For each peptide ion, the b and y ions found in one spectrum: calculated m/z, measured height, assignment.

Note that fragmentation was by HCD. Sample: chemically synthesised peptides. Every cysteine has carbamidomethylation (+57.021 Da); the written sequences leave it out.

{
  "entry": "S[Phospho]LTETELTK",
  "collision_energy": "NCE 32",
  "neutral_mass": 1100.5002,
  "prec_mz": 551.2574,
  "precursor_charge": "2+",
  "masses": [147.11, 248.16, 281.09, 361.24, 382.14, 411.22, 490.29, 591.33, 720.38, 821.43],
  "heights": [100, 78, 14, 34, 8, 4, 21, 97, 60, 90],
  "label": ["y1", "y2", "b2", "y3", "b3", "y7++", "y4", "y5", "y6", "y7"]
}

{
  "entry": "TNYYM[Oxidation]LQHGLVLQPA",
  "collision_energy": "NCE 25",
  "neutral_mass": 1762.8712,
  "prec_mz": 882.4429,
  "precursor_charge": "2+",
  "masses": [187.11, 216.10, 315.17, 379.16, 428.25, 562.75, 619.29, 668.82, 689.26, 725.36, 789.39, 802.34, 834.48, 837.92, 930.40, 1067.46, 1075.63, 1124.48, 1237.57, 1336.64, 1385.72, 1449.72, 1577.78],
  "heights": [100, 8, 8, 5, 2, 3, 16, 27, 1, 7, 10, 2, 1, 2, 2, 3, 1, 2, 14, 20, 3, 18, 32],
  "label": ["y2", "b2", "y3", "b3", "y4", "b9++", "b10++", "b11++", "b5", "b12++", "b13++", "b6", "y8", "b14++", "b7", "b8", "y10", "b9", "b10", "b11", "y12", "b12", "b13"]
}

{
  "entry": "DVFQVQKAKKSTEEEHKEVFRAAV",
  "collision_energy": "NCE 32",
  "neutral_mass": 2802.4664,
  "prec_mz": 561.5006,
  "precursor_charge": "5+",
  "masses": [118.09, 215.10, 362.17, 416.26, 454.26, 460.27, 490.23, 522.80, 528.80, 540.29, 544.61, 563.33, 583.30, 587.30, 589.30, 593.32, 630.00, 653.68, 657.84, 662.40, 696.38, 722.36, 739.07, 772.09, 772.89, 791.44, 814.77, 816.40, 880.45, 919.54, 944.50, 980.02, 1044.07, 1044.58],
  "heights": [14, 94, 4, 9, 1, 47, 3, 1, 54, 3, 1, 27, 3, 17, 6, 16, 6, 9, 10, 39, 21, 10, 27, 100, 9, 61, 21, 46, 19, 14, 6, 13, 7, 7],
  "label": ["y1", "b2", "b3", "y4", "b12+++", "y8++", "b4", "b9++", "y9++", "b14+++", "y14+++", "y5", "b15+++", "y15+++", "b5", "y10++", "y16+++", "y17+++", "y11++", "y6", "y18+++", "y12++", "y19+++", "y20+++", "y13++", "y7", "y21+++", "y14++", "y15++", "y8", "y16++", "y17++", "y18++", "b9"]
}

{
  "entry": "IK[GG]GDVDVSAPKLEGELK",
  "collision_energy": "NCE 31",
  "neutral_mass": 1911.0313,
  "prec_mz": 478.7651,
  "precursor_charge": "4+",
  "masses": [147.11, 260.20, 264.64, 314.18, 356.23, 371.69, 408.74, 413.25, 446.26, 457.27, 464.74, 492.79, 528.28, 536.31, 575.30, 585.84, 600.32, 627.35, 643.35, 688.39, 742.37, 778.91, 816.48, 841.44, 913.54, 984.57, 1071.60],
  "heights": [13, 18, 2, 1, 9, 6, 6, 1, 7, 100, 1, 25, 17, 85, 10, 17, 3, 20, 16, 26, 58, 1, 10, 3, 19, 2, 2],
  "label": ["y1", "y2", "b4++", "b5++", "b2", "b6++", "y7++", "b3", "y4", "y8++", "b8++", "y9++", "b4", "y10++", "y5", "y11++", "y16+++", "b5", "y12++", "y6", "b6", "y15++", "y7", "b7", "y8", "y9", "y10"]
}

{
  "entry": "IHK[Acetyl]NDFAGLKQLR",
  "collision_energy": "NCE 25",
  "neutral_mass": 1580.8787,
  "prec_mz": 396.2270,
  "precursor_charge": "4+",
  "masses": [175.12, 251.15, 262.50, 268.15, 272.68, 288.20, 311.53, 325.67, 329.22, 357.73, 393.25, 416.26, 421.26, 444.59, 466.79, 490.27, 524.30, 535.30, 544.36, 581.32, 650.33, 657.44, 714.46, 785.50, 797.39],
  "heights": [3, 8, 2, 4, 8, 5, 2, 16, 7, 63, 100, 16, 7, 2, 28, 10, 11, 7, 16, 2, 22, 2, 6, 2, 3],
  "label": ["y1", "b2", "y7+++", "b4++", "y4++", "y2", "y8+++", "b5++", "y5++", "y6++", "y7++", "y3", "b3", "y11+++", "y8++", "y12+++", "y9++", "b4", "y4", "y10++", "b5", "y5", "y6", "y7", "b6"]
}

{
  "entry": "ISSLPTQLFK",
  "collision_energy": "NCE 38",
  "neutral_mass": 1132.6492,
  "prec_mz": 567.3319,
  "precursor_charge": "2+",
  "masses": [147.11, 201.12, 288.16, 294.18, 367.22, 407.27, 535.32, 636.37, 733.42],
  "heights": [52, 50, 13, 38, 12, 23, 11, 21, 100],
  "label": ["y1", "b2", "b3", "y2", "y6++", "y3", "y4", "y5", "y6"]
}

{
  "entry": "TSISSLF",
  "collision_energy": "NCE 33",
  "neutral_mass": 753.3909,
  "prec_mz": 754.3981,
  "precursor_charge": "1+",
  "masses": [166.09, 189.09, 279.17, 302.17, 389.20, 476.24],
  "heights": [15, 100, 94, 73, 88, 36],
  "label": ["y1", "b2", "y2", "b3", "b4", "b5"]
}

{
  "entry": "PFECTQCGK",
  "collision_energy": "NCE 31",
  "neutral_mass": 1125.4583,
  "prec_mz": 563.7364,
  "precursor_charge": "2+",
  "masses": [147.11, 204.13, 245.13, 364.16, 374.17, 377.15, 441.68, 492.22, 515.21, 534.20, 593.27, 635.25, 753.30, 763.31, 882.34, 923.34, 980.36, 1029.41],
  "heights": [23, 24, 50, 58, 21, 2, 2, 12, 11, 6, 21, 4, 51, 14, 100, 2, 2, 83],
  "label": ["y1", "y2", "b2", "y3", "b3", "y6++", "y7++", "y4", "y8++", "b4", "y5", "b5", "y6", "b6", "y7", "b7", "b8", "y8"]
}

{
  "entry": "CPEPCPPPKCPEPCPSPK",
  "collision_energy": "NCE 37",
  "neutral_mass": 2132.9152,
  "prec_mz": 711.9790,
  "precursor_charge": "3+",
  "masses": [147.11, 244.17, 258.09, 331.20, 343.17, 387.13, 428.25, 484.19, 532.24, 536.23, 588.28, 612.25, 644.22, 648.81, 685.33, 697.33, 741.27, 745.86, 814.38, 825.88, 874.40, 911.43, 938.92, 1063.47, 1071.46, 1199.55, 1223.50, 1296.61, 1393.66, 1490.71],
  "heights": [9, 39, 85, 6, 5, 100, 44, 15, 2, 2, 8, 2, 50, 12, 93, 59, 7, 77, 7, 5, 9, 69, 1, 14, 24, 8, 2, 26, 11, 9],
  "label": ["y1", "y2", "b2", "y3", "y6++", "b3", "y4", "b4", "b9++", "y9++", "y5", "b10++", "b5", "y11++", "y6", "y12++", "b6", "y13++", "y7", "y14++", "y15++", "y8", "y16++", "b9", "y9", "y10", "b10", "y11", "y12", "y13"]
}

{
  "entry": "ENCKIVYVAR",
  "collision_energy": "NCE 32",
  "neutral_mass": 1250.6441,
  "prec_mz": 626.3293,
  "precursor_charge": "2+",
  "masses": [175.12, 244.09, 246.16, 345.22, 404.12, 424.77, 504.79, 508.29, 532.22, 561.81, 607.36, 645.30, 720.44, 744.37, 848.54, 907.43, 1008.57, 1122.61],
  "heights": [16, 9, 11, 12, 9, 5, 21, 49, 2, 12, 100, 9, 98, 3, 36, 1, 20, 1],
  "label": ["y1", "b2", "y2", "y3", "b3", "y7++", "y8++", "y4", "b4", "y9++", "y5", "b5", "y6", "b6", "y7", "b7", "y8", "y9"]
}

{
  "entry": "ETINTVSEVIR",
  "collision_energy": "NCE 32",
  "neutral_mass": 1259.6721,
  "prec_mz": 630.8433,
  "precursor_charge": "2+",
  "masses": [175.12, 231.10, 288.20, 344.18, 387.27, 458.22, 516.31, 559.27, 603.35, 702.41, 803.46, 917.51, 1030.59],
  "heights": [21, 18, 10, 2, 10, 2, 12, 2, 100, 57, 55, 89, 21],
  "label": ["y1", "b2", "y2", "b3", "y3", "b4", "y4", "b5", "y5", "y6", "y7", "y8", "y9"]
}

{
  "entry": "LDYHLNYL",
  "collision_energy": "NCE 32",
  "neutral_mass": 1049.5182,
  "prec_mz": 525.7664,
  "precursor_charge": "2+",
  "masses": [132.10, 229.12, 295.17, 378.69, 529.24, 642.32, 756.37, 822.41, 919.43, 937.44],
  "heights": [88, 19, 33, 9, 76, 64, 100, 10, 35, 15],
  "label": ["y1", "b2", "y2", "b6++", "b4", "b5", "b6", "y6", "b7", "y7"]
}

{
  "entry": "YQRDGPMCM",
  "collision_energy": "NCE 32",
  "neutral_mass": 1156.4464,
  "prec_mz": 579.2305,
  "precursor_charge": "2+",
  "masses": [150.06, 292.13, 310.09, 359.17, 424.69, 448.23, 504.70, 538.18, 563.26, 620.28, 717.33, 848.37, 866.33, 994.39, 1008.40],
  "heights": [19, 5, 63, 7, 5, 8, 1, 2, 11, 18, 6, 100, 31, 11, 12],
  "label": ["y1", "b2", "y2", "b6++", "b7++", "b3", "b8++", "y4", "b4", "b5", "b6", "b7", "y7", "y8", "b8"]
}

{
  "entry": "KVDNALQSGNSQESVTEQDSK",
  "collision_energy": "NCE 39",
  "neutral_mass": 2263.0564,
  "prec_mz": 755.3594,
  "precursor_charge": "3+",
  "masses": [147.11, 228.17, 234.14, 343.20, 349.17, 457.24, 477.23, 528.28, 557.78, 606.27, 641.36, 707.32, 769.42, 806.39, 856.45, 893.42, 894.42, 913.47, 1022.46],
  "heights": [23, 8, 96, 21, 47, 15, 44, 43, 9, 40, 36, 100, 28, 24, 9, 44, 19, 9, 21],
  "label": ["y1", "b2", "y2", "b3", "y3", "b4", "y4", "b5", "b11++", "y5", "b6", "y6", "b7", "y7", "b8", "y8", "b17++", "b9", "y9"]
}